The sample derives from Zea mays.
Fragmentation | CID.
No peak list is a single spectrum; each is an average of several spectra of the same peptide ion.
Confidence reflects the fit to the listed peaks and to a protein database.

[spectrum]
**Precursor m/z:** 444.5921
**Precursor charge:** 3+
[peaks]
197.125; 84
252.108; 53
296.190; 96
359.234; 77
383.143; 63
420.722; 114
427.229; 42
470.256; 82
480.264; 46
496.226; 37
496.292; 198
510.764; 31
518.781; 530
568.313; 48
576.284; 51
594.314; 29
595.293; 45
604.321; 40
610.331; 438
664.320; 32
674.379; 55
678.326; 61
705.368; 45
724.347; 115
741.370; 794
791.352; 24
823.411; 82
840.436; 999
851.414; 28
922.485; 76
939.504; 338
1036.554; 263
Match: VPVPVVMNHIAR
Match probability: 99%
Bond coverage: 8 of 11
Order not shown by the fragments: V1-P2, I10-R12
Explained peaks: 359.23: y3; 496.29: y4; 610.33: y5; 741.37: y6; 840.44: y7; 420.72: y7²⁺; 939.50: y8; 470.26: y8²⁺; 1036.55: y9; 518.78: y9²⁺; 568.31: y10²⁺; 197.13: b2; 296.19: b3; 724.35: y6-NH3; 823.41: y7-NH3; 922.49: y8-NH3; 252.11: int NH; 383.14: int MNH; 427.23: int PVVM; 496.23: int MNHI; 678.33: int PVVMNH